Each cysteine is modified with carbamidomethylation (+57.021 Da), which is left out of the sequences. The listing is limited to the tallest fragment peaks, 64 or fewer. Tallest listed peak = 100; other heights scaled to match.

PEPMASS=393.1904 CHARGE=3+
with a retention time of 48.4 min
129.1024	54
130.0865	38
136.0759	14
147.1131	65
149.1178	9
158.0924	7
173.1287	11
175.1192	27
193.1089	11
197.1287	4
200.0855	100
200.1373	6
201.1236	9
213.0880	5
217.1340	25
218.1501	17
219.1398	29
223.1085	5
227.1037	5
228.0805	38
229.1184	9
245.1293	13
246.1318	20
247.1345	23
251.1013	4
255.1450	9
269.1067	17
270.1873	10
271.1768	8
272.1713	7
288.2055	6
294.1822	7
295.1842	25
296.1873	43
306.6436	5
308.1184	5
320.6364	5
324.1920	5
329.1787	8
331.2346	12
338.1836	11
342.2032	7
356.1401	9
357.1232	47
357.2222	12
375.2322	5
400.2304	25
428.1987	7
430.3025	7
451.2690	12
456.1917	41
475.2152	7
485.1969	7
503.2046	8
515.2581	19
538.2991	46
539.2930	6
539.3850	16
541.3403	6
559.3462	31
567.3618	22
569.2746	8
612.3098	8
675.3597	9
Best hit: HMSFHSYLR
Reliability: confident, 99%
PTMs: none
Formula: C53H76N16O13S
Precursor mass error: -0.4 ppm
Explained intensity: 18%
Bonds covered: 7 of 8
Order taken from the database: H1-M2
Peak identities: {"y4+": 538.2991, "y1+": 175.1192, "b2+": 269.1067, "imm(Y)": 136.0759, "y3+": 451.2690, "y5++": 338.1836, "b3+": 356.1401, "y5+": 675.3597, "y5-H2O++": 329.1787, "y2-NH3+": 271.1768, "b4+": 503.2046, "b4-H2O+": 485.1969, "y1-NH3+": 158.0924, "a4+": 475.2152, "y2+": 288.2055, "b5++": 320.6364}
Probably mixed in: SLRPLPDGAPR/3 at m/z 393.56, with b2+ 201.1236, y2+ 272.1713, y4+ 400.2304, y5+ 515.2581, b5+ 567.3618, y6+ 612.3098

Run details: Sample from Bombyx mori. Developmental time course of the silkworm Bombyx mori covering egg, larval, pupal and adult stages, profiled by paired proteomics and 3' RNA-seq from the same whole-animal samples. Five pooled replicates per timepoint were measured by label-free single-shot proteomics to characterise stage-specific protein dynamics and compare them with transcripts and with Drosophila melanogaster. Peptides were generated by digestion with trypsin. Measured on Orbitrap Exploris 480 (HCD).